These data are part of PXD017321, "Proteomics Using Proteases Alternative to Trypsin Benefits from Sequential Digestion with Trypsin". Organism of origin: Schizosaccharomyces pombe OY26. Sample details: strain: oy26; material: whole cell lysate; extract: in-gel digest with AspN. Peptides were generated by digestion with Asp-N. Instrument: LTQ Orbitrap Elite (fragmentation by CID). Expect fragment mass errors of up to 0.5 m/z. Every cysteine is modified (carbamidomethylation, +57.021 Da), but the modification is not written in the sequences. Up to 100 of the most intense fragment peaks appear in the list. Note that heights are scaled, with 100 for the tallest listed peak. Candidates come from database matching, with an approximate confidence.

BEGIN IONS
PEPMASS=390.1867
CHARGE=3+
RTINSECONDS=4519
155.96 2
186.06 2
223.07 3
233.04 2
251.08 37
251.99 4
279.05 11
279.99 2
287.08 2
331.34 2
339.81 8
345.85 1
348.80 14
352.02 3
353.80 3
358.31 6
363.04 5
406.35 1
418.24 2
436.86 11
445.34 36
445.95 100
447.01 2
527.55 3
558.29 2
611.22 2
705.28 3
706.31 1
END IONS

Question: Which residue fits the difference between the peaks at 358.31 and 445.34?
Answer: Observed 87.03, residue mass 87.03, matched to serine (S).

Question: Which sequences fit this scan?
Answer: DYGKFLSAMH 99%

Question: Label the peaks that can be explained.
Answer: 445.95 (y8 2+); 251.08 (a2); 445.34 (y4); 279.05 (b2); 436.86 (y8-H2O 2+); 358.31 (y3); 352.02 (y9 3+); 705.28 (y6); 223.07 (y4 2+); 527.55 (y9 2+); 611.22 (b5); 287.08 (y2); 558.29 (y5)

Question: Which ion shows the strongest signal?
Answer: The ion y8 2+ accounts for m/z 445.95: the last 8 residues (GKFLSAMH), charge 2+.

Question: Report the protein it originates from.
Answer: 26S proteasome regulatory subunit rpn10 (rpn10, O94444), residues 68 to 77.

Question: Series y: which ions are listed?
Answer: y2, y3, y4, y5, y6, y8 and y9.